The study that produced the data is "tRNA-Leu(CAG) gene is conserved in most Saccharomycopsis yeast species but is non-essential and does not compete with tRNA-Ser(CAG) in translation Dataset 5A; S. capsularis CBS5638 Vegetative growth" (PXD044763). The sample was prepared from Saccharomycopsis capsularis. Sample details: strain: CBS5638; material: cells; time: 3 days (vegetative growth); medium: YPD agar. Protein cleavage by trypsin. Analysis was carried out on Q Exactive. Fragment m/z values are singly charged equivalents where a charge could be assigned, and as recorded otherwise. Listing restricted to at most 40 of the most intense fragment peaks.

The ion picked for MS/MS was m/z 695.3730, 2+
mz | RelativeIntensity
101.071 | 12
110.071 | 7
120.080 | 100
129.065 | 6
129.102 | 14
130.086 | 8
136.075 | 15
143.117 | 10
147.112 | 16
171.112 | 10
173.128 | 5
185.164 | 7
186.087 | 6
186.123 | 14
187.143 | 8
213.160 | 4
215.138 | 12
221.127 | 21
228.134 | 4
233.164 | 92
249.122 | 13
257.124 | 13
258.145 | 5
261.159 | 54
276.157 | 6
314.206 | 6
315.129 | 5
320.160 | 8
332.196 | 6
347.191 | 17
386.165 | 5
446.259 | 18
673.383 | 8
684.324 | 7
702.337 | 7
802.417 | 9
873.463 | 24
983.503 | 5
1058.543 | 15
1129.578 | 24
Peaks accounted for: 101.07 = imm. Q | 120.08 = imm. F | 129.07 = internal-AG | 129.10 = y1-18 | 130.09 = y1-17 | 143.12 = internal-VA-28 | 147.11 = y1 | 171.11 = internal-VA | 185.16 = internal-IV-28 | 186.09 = internal-GQ | 213.16 = internal-IV | 228.13 = internal-NI | 233.16 = a2 | 257.12 = internal-AGQ | 258.15 = y2-18 | 261.16 = b2 | 276.16 = y2 | 315.13 = internal-AEN | 332.20 = b3 | 347.19 = y3 | 386.17 = internal-GQAE | 446.26 = y4 | 673.38 = y6 | 873.46 = y8 | 983.50 = y9-18 | 1058.54 = y10 | 1129.58 = y11
Proposed sequence: FLAGQAENIVAEK [0.99]
Molecular formula: C62H100N16O20
Calculated monoisotopic mass: 1388.7300 Da
Precursor mass error: +1.1 ppm
Cleavages seen: 8 of 12
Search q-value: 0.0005
Stretches of unproven order: F1-L2, G4-Q5, A6-E7, N8-I9